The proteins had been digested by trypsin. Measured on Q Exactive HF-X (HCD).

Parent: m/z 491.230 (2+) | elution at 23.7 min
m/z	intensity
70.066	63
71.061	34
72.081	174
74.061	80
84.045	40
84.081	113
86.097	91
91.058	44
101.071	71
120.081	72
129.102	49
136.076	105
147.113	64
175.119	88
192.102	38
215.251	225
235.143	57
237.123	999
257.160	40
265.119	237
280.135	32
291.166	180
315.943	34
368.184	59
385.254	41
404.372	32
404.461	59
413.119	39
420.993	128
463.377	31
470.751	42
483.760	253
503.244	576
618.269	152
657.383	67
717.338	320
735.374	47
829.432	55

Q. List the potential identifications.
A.
1. TYVDPDSGK (prob. 0.99)

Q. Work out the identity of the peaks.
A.
70.066: immonium P
72.081: immonium V
74.061: a1
84.081: immonium K-NH3
129.102: y1-H2O
136.076: immonium Y
147.113: y1
237.123: a2
265.119: b2
291.166: y3
503.244: y5
618.269: y6
717.338: y7

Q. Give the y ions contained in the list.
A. y1, y3, y5, y6 and y7.

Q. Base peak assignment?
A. The peak at m/z 237.123 belongs to a2, i.e. the first 2 residues (TY), charge 1+, minus CO.

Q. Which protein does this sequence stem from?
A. Leucine--tRNA ligase, mitochondrial (NAM2, P11325), residues 604 to 612.